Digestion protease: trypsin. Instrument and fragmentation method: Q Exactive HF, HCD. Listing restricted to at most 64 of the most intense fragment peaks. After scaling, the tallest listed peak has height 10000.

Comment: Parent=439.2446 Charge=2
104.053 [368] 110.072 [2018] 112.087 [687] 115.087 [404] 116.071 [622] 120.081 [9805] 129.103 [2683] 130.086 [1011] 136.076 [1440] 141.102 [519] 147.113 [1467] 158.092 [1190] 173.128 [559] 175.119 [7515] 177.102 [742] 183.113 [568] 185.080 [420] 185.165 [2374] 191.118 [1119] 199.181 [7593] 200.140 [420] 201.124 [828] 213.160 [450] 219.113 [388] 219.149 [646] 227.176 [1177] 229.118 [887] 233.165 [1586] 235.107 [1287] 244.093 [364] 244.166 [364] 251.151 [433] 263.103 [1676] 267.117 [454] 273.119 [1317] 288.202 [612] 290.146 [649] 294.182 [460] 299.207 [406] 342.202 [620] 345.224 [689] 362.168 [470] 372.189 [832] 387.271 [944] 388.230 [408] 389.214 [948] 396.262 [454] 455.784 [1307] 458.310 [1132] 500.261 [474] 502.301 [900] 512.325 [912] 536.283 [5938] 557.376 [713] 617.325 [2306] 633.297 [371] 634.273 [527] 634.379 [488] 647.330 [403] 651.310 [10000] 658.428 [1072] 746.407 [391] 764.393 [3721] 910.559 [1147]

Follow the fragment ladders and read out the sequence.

Precursor m/z 439.2446 at 2+ works out to 876.475 Da neutral mass.

y ions in order from the C-terminus, measured from water plus a proton (19.018):
y1 175.119: +156.101 = R
y2 290.146: +115.027 = D
y3 389.214: +99.068 = V
y4 536.283: +147.069 = F
y5 651.310: +115.027 = D
y6 764.393: +113.083 = L/I
Subtracting the last y ion from MH+: 113.09 = L/I

b series | from N-terminus | start H+ (1.007):
b2 227.176: +226.169 = perhaps L/I + L/I
b3 342.202: +115.026 = D

The peptide assignment is LLDFVDR, for which the calculated mass is 876.471 Da. These steps cannot tell L from I.

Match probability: 99%
Explained peaks: imm R-NH3 = 112.09, imm F = 120.08, y1-NH3 = 158.09, y1 = 175.12, a2 = 199.18, LD-CO internal = 201.12, b2 = 227.18, LD internal = 229.12, DF-CO internal = 235.11, DF internal = 263.10, y2-NH3 = 273.12, y2 = 290.15, b3 = 342.20, DFV internal = 362.17, y3-NH3 = 372.19, y3 = 389.21, y4 = 536.28, y5-H2O = 633.30, y5 = 651.31, y6 = 764.39